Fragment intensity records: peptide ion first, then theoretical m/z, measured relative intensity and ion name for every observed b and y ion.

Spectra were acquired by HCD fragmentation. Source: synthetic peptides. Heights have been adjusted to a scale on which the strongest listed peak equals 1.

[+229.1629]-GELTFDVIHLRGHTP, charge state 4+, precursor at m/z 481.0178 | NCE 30
116.071, 0.16 = y1
217.118, 0.12 = y2
287.192, 0.03 = b1
382.212, 0.03 = y10+++
409.225, 0.12 = y7++
416.234, 0.85 = b2
465.767, 0.23 = y8++
529.318, 1.00 = b3
567.300, 0.10 = y5
572.815, 0.49 = y10++
630.366, 0.63 = b4
646.349, 0.36 = y11++
680.384, 0.09 = y6
696.873, 0.07 = y12++
817.443, 0.15 = y7
892.461, 0.07 = b6
930.527, 0.05 = y8

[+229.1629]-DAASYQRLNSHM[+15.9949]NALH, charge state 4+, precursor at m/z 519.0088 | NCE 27
156.077, 0.75 = y1
454.241, 0.12 = y4
491.586, 0.25 = b11+++
540.598, 0.12 = b12+++
578.612, 0.38 = b13+++
601.276, 0.12 = y5
602.291, 1.00 = b14+++
624.830, 0.12 = b9++
639.986, 0.38 = b15+++
668.346, 0.38 = b10++
736.876, 0.12 = b11++

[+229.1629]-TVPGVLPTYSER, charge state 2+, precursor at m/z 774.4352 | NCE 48
175.119, 0.36 = y1
304.162, 0.04 = y2
331.218, 1.00 = b1
391.194, 0.05 = y3
430.286, 0.38 = b2
554.257, 0.05 = y4
584.361, 0.22 = b4
655.305, 0.02 = y5
683.429, 0.16 = b5
752.357, 0.09 = y6
796.513, 0.06 = b6
865.441, 0.03 = y7
1021.531, 0.02 = y9
1118.584, 0.09 = y10

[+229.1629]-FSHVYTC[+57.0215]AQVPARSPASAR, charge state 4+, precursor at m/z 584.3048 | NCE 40
175.119, 0.37 = y1
246.156, 0.02 = y2
301.168, 0.59 = b3++
333.188, 0.02 = y3
350.703, 0.15 = b4++
377.239, 0.22 = b1
404.225, 0.01 = y4
432.234, 0.04 = b5++
456.754, 0.18 = y9++
464.271, 0.72 = b2
482.758, 0.03 = b6++
501.278, 0.09 = y5
506.288, 0.10 = y10++
562.773, 0.02 = b7++
570.318, 0.12 = y11++
588.310, 0.10 = y6
601.330, 1.00 = b3
605.836, 0.24 = y12++
685.852, 0.32 = y13++
700.398, 0.14 = b4
736.375, 0.48 = y14++
744.411, 0.01 = y7
795.900, 0.04 = b12++
817.907, 0.54 = y15++
863.461, 0.03 = b5
867.441, 0.08 = y16++
912.501, 0.05 = y9
1011.569, 0.04 = y10

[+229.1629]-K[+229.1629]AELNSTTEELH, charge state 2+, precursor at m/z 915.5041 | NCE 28
156.077, 0.46 = y1
269.161, 0.18 = y2
398.203, 0.07 = y3
527.246, 0.04 = y4
587.428, 0.08 = b1
601.861, 0.03 = b7++
628.294, 0.03 = y5
652.385, 0.04 = b8++
658.465, 0.02 = b2
716.906, 0.14 = b9++
729.341, 0.02 = y6
781.427, 1.00 = b10++
787.508, 0.04 = b3
816.373, 0.02 = y7
837.969, 0.92 = b11++
900.592, 0.02 = b4
930.416, 0.01 = y8
1014.635, 0.03 = b5
1043.500, 0.01 = y9
1101.667, 0.02 = b6
1202.714, 0.03 = b7
1243.580, 0.03 = y11
1303.762, 0.02 = b8
1432.805, 0.06 = b9
1561.847, 0.11 = b10
1674.931, 0.13 = b11

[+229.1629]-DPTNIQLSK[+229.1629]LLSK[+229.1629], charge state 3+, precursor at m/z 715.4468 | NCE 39
345.197, 1.00 = b1
376.276, 0.19 = y1
442.250, 0.04 = b2
463.308, 0.32 = y2
523.871, 0.04 = y5++
543.298, 0.09 = b3
567.387, 0.08 = y6++
576.392, 0.25 = y3
623.929, 0.06 = y7++
657.341, 0.40 = b4
687.958, 0.07 = y8++
689.476, 0.20 = y4
728.432, 0.12 = b9++
744.500, 0.04 = y9++
770.425, 0.17 = b5
784.974, 0.07 = b10++
801.521, 0.04 = y10++
841.516, 0.03 = b11++
852.045, 0.02 = y11++
885.032, 0.01 = b12++
898.483, 0.19 = b6
900.572, 0.19 = y12++
1011.567, 0.08 = b7
1046.734, 0.04 = y5
1098.599, 0.04 = b8
1133.766, 0.09 = y6
1246.850, 0.06 = y7
1374.908, 0.04 = y8

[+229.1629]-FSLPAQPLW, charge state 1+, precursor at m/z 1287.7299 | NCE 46
205.097, 0.07 = y1
318.181, 0.03 = y2
377.239, 0.78 = b1
464.271, 1.00 = b2
577.355, 0.23 = b3
674.407, 0.03 = b4
745.445, 0.02 = b5

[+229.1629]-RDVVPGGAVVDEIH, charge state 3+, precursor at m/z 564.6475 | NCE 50
156.077, 1.00 = y1
193.639, 0.04 = b1++
251.153, 0.44 = b2++
269.161, 0.06 = y2
300.687, 0.04 = b3++
350.221, 0.06 = b4++
386.271, 0.05 = b1
398.748, 0.02 = b5++
427.258, 0.06 = b6++
455.769, 0.26 = b7++
491.288, 0.22 = b8++
501.298, 0.12 = b2
513.230, 0.01 = y4
540.822, 0.04 = b9++
600.367, 0.07 = b3
647.869, 0.02 = b11++
699.435, 0.07 = b4
910.531, 0.07 = b7
981.568, 0.08 = b8
1080.636, 0.02 = b9
1294.732, 0.01 = b11

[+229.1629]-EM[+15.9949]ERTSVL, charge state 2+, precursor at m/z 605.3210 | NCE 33
132.102, 0.16 = y1
231.170, 0.26 = y2
359.213, 0.47 = b1
396.200, 0.48 = b4++
446.723, 0.19 = b5++
490.239, 0.38 = b6++
506.248, 0.11 = b2
539.774, 1.00 = b7++
575.351, 0.56 = y5
635.291, 0.26 = b3
704.394, 0.16 = y6
851.429, 0.10 = y7

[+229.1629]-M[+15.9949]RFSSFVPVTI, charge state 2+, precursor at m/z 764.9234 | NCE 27
132.102, 0.02 = y1
233.150, 0.48 = y2
332.218, 0.02 = y3
429.271, 0.89 = y4
501.257, 0.06 = b6++
528.339, 0.03 = y5
533.307, 0.01 = b2
550.792, 0.53 = b7++
599.318, 0.32 = b8++
648.852, 1.00 = b9++
699.376, 0.79 = b10++
767.407, 0.01 = b4
1001.508, 0.04 = b6
1100.576, 0.60 = b7
1296.697, 0.10 = b9

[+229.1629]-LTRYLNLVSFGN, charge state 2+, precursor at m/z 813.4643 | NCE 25
133.061, 0.08 = y1
190.082, 0.17 = y2
337.151, 0.21 = y3
343.254, 0.11 = b1
424.183, 0.33 = y4
444.302, 0.03 = b2
495.800, 0.05 = b6++
523.251, 0.09 = y5
552.342, 0.22 = b7++
600.403, 0.05 = b3
601.877, 0.95 = b8++
645.393, 0.70 = b9++
718.927, 0.97 = b10++
747.438, 1.00 = b11++
750.378, 0.03 = y7
763.466, 0.05 = b4
876.550, 0.08 = b5
990.593, 0.04 = b6
1103.677, 0.09 = b7
1202.746, 0.28 = b8
1283.674, 0.04 = y11
1289.778, 0.11 = b9

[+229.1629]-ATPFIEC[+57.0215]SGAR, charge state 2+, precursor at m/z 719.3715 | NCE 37
175.119, 0.83 = y1
246.156, 0.03 = y2
301.207, 0.93 = b1
303.178, 0.09 = y3
390.210, 0.13 = y4
402.255, 0.76 = b2
550.240, 0.42 = y5
646.376, 0.59 = b4
679.283, 0.16 = y6
759.460, 0.33 = b5
792.367, 0.12 = y7
888.503, 0.32 = b6
939.435, 0.17 = y8
1036.488, 1.00 = y9
1048.533, 0.05 = b7
1135.566, 0.04 = b8
1137.536, 0.30 = y10
1192.587, 0.09 = b9